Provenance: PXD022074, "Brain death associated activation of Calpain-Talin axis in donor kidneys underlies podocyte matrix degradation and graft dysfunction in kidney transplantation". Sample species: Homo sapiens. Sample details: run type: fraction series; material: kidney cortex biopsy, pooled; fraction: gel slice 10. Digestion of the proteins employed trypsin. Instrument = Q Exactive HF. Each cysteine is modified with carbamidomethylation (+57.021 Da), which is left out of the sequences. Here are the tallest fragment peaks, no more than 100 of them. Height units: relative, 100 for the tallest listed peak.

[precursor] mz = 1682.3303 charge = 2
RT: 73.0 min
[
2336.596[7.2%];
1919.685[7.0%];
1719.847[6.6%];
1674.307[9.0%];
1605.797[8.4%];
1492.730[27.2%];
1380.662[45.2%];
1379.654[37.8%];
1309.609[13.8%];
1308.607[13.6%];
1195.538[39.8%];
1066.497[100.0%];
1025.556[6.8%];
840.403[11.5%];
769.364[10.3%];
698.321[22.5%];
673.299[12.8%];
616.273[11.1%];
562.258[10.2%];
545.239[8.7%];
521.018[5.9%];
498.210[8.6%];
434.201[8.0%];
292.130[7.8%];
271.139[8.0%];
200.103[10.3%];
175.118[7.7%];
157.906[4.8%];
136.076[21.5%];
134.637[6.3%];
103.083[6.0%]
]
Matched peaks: y1+ +R (175.118); y3+ +YC (498.210); y5+ +SI (698.321); y6+ +A (769.364); y7+ +A (840.403); y9+ +PE (1066.497); y10+ +E (1195.538); y11+ +L (1308.607); y12+ +A (1379.654); y13+ +I (1492.730); y14+ +I (1605.797); b2+ +QA (200.103); b3+ +A (271.139); b4+ +Y (434.201); b5+ +Q (562.258); b5-NH3+ (545.239); b6-NH3+ (616.273); b7-NH3+ (673.299); int(YQ) (292.130); Imm-Y (136.076); y11+ iso1 (1309.609); y12+ iso1 (1380.662)
Putative peptide: QAAYQAGLASPENSEQLIIALEPEAASIYCR (confidence 90%)
Mods: only the fixed ones
Formula: C146H231N39O50S
Monoisotopic mass: 3362.6453 Da
Explained intensity: 88%
Precursor neutral mass: 3362.646 Da